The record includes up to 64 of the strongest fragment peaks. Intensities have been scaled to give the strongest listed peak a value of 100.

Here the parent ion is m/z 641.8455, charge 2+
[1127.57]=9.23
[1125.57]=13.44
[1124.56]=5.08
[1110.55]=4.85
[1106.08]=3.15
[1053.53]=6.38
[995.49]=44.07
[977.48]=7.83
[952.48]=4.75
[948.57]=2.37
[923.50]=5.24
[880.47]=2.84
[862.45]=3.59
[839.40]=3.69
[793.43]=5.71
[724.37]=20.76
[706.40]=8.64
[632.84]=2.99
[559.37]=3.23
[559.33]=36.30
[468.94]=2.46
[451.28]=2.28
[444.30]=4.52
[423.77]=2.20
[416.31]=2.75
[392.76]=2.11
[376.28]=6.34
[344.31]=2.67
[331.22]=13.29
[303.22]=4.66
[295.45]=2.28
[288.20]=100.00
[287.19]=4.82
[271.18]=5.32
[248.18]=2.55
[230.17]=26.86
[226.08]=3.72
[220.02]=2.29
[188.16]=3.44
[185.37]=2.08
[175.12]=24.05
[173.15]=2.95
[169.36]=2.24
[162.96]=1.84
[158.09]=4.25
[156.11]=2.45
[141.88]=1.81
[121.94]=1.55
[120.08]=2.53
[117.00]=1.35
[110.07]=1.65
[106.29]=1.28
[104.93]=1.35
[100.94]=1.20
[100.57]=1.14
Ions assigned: 120.08 = Imm-F, 158.09 = y_1-NH3, 175.12 = y_1, 230.17 = cleaved tag, 271.18 = y_2-NH3, 288.20 = y_2, 303.22 = a_1, 331.22 = b_1, 416.31 = a_2, 444.30 = b_2, 559.33 = b_3, 632.84 = precursor-H2O 2+, 706.40 = b_4, 724.37 = y_6, 793.43 = b_5, 839.40 = y_7, 862.45 = b_6-H2O, 880.47 = b_6, 952.48 = y_8, 977.48 = b_7-H2O, 995.49 = b_7
Possible peptides:
- [TMT6plex]-TIDFSSDLR	0.99
Molecular formula: C53[13C]4H92N13[15N]O19
Protein's organism: Canis lupus
Measured neutral mass: 1281.676 Da
Order not fixed by the main ion series: none

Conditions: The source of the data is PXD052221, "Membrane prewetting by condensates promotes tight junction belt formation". Taxon: Canis lupus familiaris. Conditions of this sample: strain: MDCK-II. Protein cleavage by trypsin. Recorded on Orbitrap Fusion Lumos.